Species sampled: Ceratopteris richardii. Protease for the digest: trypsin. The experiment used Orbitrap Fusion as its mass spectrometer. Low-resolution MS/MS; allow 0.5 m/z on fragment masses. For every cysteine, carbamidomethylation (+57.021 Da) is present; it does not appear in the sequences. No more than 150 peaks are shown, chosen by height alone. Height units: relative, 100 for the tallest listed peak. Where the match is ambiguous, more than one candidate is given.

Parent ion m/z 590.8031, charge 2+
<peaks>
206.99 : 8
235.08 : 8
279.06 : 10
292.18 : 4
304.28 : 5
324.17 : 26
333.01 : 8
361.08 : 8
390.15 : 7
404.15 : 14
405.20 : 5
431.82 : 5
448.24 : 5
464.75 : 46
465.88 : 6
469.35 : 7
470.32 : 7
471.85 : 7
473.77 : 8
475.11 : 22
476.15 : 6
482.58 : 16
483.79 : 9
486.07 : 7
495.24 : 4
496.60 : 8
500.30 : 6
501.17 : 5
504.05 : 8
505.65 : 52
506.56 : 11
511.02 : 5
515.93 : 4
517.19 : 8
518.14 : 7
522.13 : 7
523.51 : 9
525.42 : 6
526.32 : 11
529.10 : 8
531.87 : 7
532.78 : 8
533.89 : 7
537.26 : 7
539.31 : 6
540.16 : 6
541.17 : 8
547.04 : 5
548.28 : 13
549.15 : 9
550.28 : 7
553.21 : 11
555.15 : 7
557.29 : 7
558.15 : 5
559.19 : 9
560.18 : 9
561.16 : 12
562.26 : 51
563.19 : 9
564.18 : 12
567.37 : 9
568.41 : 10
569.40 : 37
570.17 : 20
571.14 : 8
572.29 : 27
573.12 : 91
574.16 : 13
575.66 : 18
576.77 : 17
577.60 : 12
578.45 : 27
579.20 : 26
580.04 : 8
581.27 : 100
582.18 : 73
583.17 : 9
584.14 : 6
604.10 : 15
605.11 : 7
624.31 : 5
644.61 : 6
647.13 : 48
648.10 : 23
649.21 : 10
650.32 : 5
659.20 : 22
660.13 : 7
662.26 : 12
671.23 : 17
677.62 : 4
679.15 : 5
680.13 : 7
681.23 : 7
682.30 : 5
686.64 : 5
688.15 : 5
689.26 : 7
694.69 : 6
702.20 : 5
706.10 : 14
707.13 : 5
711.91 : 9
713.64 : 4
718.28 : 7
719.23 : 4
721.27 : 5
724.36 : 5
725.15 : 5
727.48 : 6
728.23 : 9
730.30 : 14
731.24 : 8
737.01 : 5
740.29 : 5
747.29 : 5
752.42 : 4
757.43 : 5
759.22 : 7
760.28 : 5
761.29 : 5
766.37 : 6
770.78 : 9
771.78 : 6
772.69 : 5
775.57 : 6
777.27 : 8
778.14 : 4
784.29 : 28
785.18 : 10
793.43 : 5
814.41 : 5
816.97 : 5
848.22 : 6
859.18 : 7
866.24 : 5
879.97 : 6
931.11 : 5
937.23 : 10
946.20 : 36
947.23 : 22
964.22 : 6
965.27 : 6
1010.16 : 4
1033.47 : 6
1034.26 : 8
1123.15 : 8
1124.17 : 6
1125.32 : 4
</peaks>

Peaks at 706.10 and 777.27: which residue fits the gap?
The match is alanine (A): gap 71.17, residue mass 71.04.

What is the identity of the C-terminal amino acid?
The residue is lysine (K).

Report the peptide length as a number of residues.
11 residues.

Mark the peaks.
a2 = 206.99; b2 = 235.08; y2 = 333.01; y3 = 404.15; y3 iso1 = 405.20; y9-18(2+) = 464.75; y4 = 475.11; y4 iso1 = 476.15; b5-18 = 504.05; b5 = 522.13; y6 = 659.20; y6 iso1 = 660.13; b7-18 = 688.15; b7 = 706.10; b7 iso1 = 707.13; y7 = 730.30; y7 iso1 = 731.24; b8-18 = 759.22; b8 = 777.27; b8 iso1 = 778.14; b9 = 848.22; y9 = 946.20; y9 iso1 = 947.23; y10 = 1033.47; b10 = 1034.26

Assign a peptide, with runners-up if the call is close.
FSSEAALAAWK
Confidence: confident, 99%